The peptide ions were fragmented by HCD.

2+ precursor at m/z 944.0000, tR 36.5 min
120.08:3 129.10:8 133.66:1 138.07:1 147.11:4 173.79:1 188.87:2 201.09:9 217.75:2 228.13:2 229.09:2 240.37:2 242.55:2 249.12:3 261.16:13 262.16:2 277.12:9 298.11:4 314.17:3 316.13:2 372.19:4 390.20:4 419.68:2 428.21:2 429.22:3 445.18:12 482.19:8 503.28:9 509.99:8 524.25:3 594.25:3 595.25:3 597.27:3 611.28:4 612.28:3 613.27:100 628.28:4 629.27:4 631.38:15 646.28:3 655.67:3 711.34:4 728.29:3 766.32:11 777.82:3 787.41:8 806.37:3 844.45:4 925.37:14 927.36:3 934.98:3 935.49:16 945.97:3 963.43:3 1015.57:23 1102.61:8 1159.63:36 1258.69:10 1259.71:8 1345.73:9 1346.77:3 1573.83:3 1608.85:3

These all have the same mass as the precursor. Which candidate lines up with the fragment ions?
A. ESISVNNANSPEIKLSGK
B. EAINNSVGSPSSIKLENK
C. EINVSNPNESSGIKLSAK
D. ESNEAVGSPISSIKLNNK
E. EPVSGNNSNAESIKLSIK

B (EAINNSVGSPSSIKLENK). The b and y ion matches total 1 for A, 15 for B, 1 for C, 2 for D and 1 for E.

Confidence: almost certain
Fragment annotation:
y1-H2O: 129.10
y1: 147.11
b2: 201.09
internal IN: 228.13
internal NN: 229.09
y2: 261.16
b3: 314.17
internal NNS: 316.13
y3-H2O: 372.19
y3: 390.20
b4: 428.21
y4: 503.28
b5-H2O: 524.25
b6-H2O: 611.28
y5: 631.38
b7-NH3: 711.34
y15++: 787.41
prec-H2O++: 934.98
prec-NH3++: 935.49
y9: 1015.57
y10: 1102.61
y11: 1159.63
y12: 1258.69
y13: 1345.73
y15: 1573.83